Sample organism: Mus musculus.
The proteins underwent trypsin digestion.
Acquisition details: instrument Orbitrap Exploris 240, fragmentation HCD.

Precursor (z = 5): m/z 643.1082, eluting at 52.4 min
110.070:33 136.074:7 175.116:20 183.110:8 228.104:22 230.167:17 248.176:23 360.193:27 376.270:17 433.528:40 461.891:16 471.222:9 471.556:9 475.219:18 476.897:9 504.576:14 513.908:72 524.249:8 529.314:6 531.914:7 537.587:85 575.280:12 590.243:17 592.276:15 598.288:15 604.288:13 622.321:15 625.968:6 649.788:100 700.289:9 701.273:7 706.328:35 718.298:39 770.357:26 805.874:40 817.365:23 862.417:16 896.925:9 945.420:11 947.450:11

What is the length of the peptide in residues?
It has 25 residues.

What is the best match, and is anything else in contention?
[TMT6plex]-RHC[Carbamidomethyl]AYEHDIQALSTQVQQVQDDGQR
Estimated probability: 99%

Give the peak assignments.
649.788 [b8++]; 537.587 [b11+++]; 513.908 [b10+++]; 805.874 [b11++]; 433.528 [b8+++]; 718.298 [y6]; 706.328 [b9++]; 110.070 [immonium H]; 360.193 [y3]; 770.357 [b10++]; 817.365 [y7]; 175.116 [y1]; 475.219 [y4]; 230.167 [cleaved tag]; 590.243 [y5]; 862.417 [b12++]; 592.276 [b7++]; 604.288 [b13+++]; 575.280 [b12+++]; 945.420 [y8]; 947.450 [b14-H2O++]; 471.556 [b9+++ isotope]; 471.222 [b9+++]; 896.925 [b13-H2O++]; 700.289 [y6-H2O]; 701.273 [y6-NH3]; 136.074 [immonium Y]

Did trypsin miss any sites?
1 in total, after R1.

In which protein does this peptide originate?
Spectrin beta chain (Sptbn2, Q68FG2), residues 1841 to 1865.

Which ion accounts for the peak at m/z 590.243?
m/z 590.243 is labelled y5, which refers to the last 5 residues (DDGQR), charge 1+.